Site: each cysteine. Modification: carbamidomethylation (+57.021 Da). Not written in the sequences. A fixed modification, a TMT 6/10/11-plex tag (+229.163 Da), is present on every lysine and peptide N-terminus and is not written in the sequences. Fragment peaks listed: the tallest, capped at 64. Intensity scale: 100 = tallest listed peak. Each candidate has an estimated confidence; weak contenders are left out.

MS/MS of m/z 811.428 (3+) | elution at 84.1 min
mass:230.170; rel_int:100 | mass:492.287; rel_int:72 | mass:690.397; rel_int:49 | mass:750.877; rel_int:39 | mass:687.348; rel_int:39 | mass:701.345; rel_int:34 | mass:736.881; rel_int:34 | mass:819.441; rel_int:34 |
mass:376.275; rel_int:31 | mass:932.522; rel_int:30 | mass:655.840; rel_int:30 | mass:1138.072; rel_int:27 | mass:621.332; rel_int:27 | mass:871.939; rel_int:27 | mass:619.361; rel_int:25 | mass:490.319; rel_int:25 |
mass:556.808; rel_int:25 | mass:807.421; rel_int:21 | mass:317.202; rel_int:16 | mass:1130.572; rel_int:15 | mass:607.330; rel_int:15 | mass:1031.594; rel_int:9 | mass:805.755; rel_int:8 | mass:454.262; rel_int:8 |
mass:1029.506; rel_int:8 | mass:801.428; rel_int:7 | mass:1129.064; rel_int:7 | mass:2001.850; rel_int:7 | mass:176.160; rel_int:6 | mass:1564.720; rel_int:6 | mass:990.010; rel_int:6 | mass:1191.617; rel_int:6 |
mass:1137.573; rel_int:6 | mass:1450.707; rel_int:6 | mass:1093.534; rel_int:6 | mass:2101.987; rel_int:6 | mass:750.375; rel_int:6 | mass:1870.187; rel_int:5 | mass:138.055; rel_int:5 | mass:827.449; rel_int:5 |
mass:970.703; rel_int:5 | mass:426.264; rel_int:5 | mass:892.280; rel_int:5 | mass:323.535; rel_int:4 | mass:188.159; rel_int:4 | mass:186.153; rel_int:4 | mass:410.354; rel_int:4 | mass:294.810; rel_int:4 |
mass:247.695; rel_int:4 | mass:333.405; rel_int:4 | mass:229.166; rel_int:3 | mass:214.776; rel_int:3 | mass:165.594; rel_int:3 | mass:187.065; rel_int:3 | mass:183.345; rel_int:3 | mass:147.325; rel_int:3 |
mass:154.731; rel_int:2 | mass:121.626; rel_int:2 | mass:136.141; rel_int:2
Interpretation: SHGKDEECVLEAENK - 0.99
Modified residues: only the fixed ones
Formula: C94[13C]12H173N24[15N]3O35S
Calculated monoisotopic mass: 2431.2622 Da
Share of listed intensity explained: 67%
Taxon: Homo sapiens
Measured neutral mass: 2431.262 Da
Peak annotations: 376.28 (y1 +K) | 490.32 (y2 +N) | 619.36 (y3 +E) | 690.40 (y4 +A) | 819.44 (y5 +E) | 932.52 (y6 +L) | 1031.59 (y7 +V) | 1191.62 (y8 +C) | 990.01 (y13++) | 317.20 (b1 +S) | 454.26 (b2 +H) | 492.29 (b5++ +GKD) | 556.81 (b6++ +E) | 621.33 (b7++ +E) | 701.35 (b8++ +C) | 750.88 (b9++ +V) | 807.42 (b10++ +L) | 871.94 (b11++ +E) | 801.43 (y5-H2O) | 426.26 (a2) | 805.76 (prec-NH3+++) | 230.17 (cleaved tag)

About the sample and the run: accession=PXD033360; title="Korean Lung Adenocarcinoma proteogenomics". This one is from Homo sapiens. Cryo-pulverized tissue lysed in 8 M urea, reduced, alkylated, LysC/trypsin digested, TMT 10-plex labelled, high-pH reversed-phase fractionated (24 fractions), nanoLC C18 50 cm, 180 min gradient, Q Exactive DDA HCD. Recorded for this sample: material: lung tissue; clinical group: never-smoker lung adenocarcinoma without EGFR or ALK alteration; extract: tryptic peptides, high-pH reversed-phase fraction, global proteome; fraction: 12. Proteolysis was carried out with trypsin. The peptide ions were fragmented by HCD; the mass spectrometer was Q Exactive.